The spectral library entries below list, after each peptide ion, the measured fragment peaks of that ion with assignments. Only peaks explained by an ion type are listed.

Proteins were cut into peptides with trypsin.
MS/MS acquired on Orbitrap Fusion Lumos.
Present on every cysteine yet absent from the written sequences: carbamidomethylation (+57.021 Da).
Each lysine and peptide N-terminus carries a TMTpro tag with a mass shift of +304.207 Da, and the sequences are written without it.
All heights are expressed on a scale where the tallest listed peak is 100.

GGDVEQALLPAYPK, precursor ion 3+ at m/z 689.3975
  (141.102 4) <PA-28 internal>
  (169.097 17) <PA internal>
  (200.102 2) <QA internal>
  (229.118 2) <VE internal>
  (240.097 8) <EQ-18 internal>
  (258.108 9) <EQ internal>
  (274.690 7) <y2(2+)>
  (282.181 2) <LPA internal>
  (305.214 3) <whole tag>
  (332.160 8) <PAY internal>
  (356.221 4) <y3(2+)>
  (440.267 4) <y5(2+)>
  (451.320 13) <y1>
  (534.284 32) <b3>
  (548.372 100) <y2>
  (605.354 1) <a4>
  (633.352 59) <b4>
  (693.428 1) <y3-18>
  (711.435 18) <y3>
  (734.400 2) <a5>
  (762.394 39) <b5>
  (782.472 5) <y4>
  (862.452 2) <a6>
  (879.524 33) <y5>
  (890.452 14) <b6>
  (933.494 3) <a7>
  (961.489 28) <b7>
  (992.604 2) <y6>
  (1046.578 2) <a8>
  (1074.574 14) <b8>
  (1187.655 5) <b9>
Probability: 0.99

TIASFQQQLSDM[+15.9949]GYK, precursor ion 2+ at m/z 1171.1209
  (406.261 21) <b1>
  (451.318 29) <y1>
  (519.346 28) <b2>
  (590.383 26) <b3>
  (671.403 24) <y3>
  (677.411 31) <b4>
  (754.442 24) <y4-64>
  (952.540 21) <b6>
  (1080.607 14) <b7>
  (1139.117 100) <parent-64(2+)>
  (1208.657 32) <b8>
  (1321.743 22) <b9>
  (1523.794 19) <b11>
Probability: 0.99

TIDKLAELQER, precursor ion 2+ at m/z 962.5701
  (175.118 38) <y1>
  (305.213 15) <whole tag>
  (406.262 22) <b1>
  (519.345 9) <b2>
  (545.301 57) <y4>
  (634.373 52) <b3>
  (645.889 54) <y8(2+)>
  (674.345 17) <y5>
  (703.401 10) <y9(2+)>
  (745.375 21) <y6>
  (759.941 12) <y10(2+)>
  (810.992 17) <b9(2+)>
  (858.465 20) <y7>
  (875.514 23) <b10(2+)>
  (953.565 50) <parent-18(2+)>
  (954.058 100) <parent-17(2+)>
  (1066.681 12) <b4>
  (1179.757 12) <b5>
  (1290.767 97) <y8>
  (1379.835 31) <b7>
  (1405.788 27) <y9>
  (1518.883 30) <y10>
  (1750.011 23) <b10>
Probability: 0.99

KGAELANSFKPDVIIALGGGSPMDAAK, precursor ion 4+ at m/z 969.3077
  (305.215 7) <whole tag>
  (344.127 20) <PMD internal>
  (369.263 7) <b1(2+)>
  (415.164 9) <PMDA internal>
  (425.241 6) <PDVI internal>
  (451.320 71) <y1>
  (468.760 61) <y6(2+)>
  (497.813 23) <b4(2+)>
  (522.357 61) <y2>
  (554.353 24) <b5(2+)>
  (589.872 29) <b6(2+)>
  (593.394 65) <y3>
  (667.411 7) <SFK internal>
  (708.421 56) <y4>
  (839.462 19) <y5>
  (856.513 16) <b16(3+)>
  (936.513 100) <y6>
  (1023.548 14) <y7>
  (1080.569 13) <y8>
  (1137.584 18) <y9>
  (1178.730 16) <b6>
  (1194.609 41) <y10>
  (1307.690 16) <y11>
  (1378.732 9) <y12>
  (1491.822 5) <y13>
Probability: 0.99

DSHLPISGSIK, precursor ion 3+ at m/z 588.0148
  (110.071 27) <imm H>
  (183.149 37) <LP-28 internal>
  (201.123 4) <IS internal>
  (211.144 19) <LP internal>
  (298.176 8) <PIS internal>
  (305.214 9) <whole tag>
  (322.670 66) <b3(2+)>
  (379.211 29) <b4(2+)>
  (420.241 30) <b1>
  (427.738 7) <b5(2+)>
  (442.228 4) <PISGS internal>
  (451.320 68) <y1>
  (479.277 5) <a2>
  (507.272 47) <b2>
  (564.404 18) <y2>
  (616.336 36) <a3>
  (626.323 10) <b3-18>
  (644.331 100) <b3>
  (651.436 13) <y3>
  (708.458 27) <y4>
  (729.423 20) <a4>
  (757.415 40) <b4>
  (795.489 72) <y5>
  (908.572 9) <y6>
  (1005.630 21) <y7>
Probability: 0.99

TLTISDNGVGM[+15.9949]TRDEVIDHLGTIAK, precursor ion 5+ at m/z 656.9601
  (110.071 24) <imm H>
  (253.092 7) <DH internal>
  (261.682 7) <y2(2+)>
  (305.214 14) <whole tag>
  (406.261 45) <b1>
  (451.320 95) <y1>
  (519.346 59) <b2>
  (522.358 78) <y2>
  (602.384 61) <b3-18>
  (620.393 100) <b3>
  (635.440 22) <y3>
  (715.463 11) <b4-18>
  (733.478 26) <b4>
  (736.485 16) <y4>
  (744.736 9) <y18(3+)>
  (793.510 57) <y5>
  (820.507 8) <b5>
  (906.594 18) <y6>
Probability: 0.99